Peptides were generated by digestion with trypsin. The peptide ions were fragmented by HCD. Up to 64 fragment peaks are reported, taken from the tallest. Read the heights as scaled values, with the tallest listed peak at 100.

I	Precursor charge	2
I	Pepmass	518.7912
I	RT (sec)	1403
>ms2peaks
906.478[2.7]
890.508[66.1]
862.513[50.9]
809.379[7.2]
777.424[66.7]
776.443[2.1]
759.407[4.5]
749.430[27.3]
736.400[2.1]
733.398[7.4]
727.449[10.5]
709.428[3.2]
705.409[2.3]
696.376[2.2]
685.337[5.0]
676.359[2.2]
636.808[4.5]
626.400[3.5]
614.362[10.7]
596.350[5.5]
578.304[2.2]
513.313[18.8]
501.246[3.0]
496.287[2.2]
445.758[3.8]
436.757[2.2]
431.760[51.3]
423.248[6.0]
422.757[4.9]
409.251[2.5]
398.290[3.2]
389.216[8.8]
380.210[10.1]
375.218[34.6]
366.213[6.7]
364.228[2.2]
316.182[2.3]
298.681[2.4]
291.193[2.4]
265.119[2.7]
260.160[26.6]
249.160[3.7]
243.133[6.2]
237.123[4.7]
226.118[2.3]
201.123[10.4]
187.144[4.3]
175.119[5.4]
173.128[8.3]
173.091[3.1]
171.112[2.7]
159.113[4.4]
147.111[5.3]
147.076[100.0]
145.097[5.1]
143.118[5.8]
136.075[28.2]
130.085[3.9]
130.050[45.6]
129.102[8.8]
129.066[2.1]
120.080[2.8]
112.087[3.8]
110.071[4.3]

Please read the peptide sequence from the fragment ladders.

For the precursor at m/z 518.7912 in charge state 2+, the neutral mass is 1035.568 Da.

b series, N-terminal residue first, counted from a proton (1.007):
b 398.290: +397.283 = a stretch that the mass alone does not identify
b 513.313: +115.023 = D
b 614.362: +101.049 = T
b 777.424: +163.062 = Y
b 890.508: +113.084 = L/I
From the end of the b ladder to the whole peptide (MH+, less water): 128.06 = Q

Sequence with mass gaps: [gap 397.283]DTYLQ. L stands for leucine or isoleucine, which have the same mass.

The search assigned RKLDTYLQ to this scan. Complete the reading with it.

397.283 Da is RKL, whose residues add up to 397.280.
Its calculated mass is 1035.571 Da, and the precursor gives 1035.568.

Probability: 99%
Peak assignments:
y(1) 147.076
b(6) 777.424
b(7) 890.508
a(7) 862.513
y(1)-NH3 130.050
Imm-Y 136.075
a(6) 749.430
y(2) 260.160
b(4) 513.313
b(5) 614.362
b(6)-H2O++ 380.210
b(6)++ 389.216
y(2)-NH3 243.133
b(5)-H2O 596.350
int. TY-CO 237.123
b(6)-H2O 759.407
Imm-R-NH3 112.087
b(7)++ 445.758
b(3) 398.290
int. TY 265.119
b(5)-H2O++ 298.681
b(4)-NH3 496.287
b(7)-H2O++ 436.757
y(1)-H2O 129.066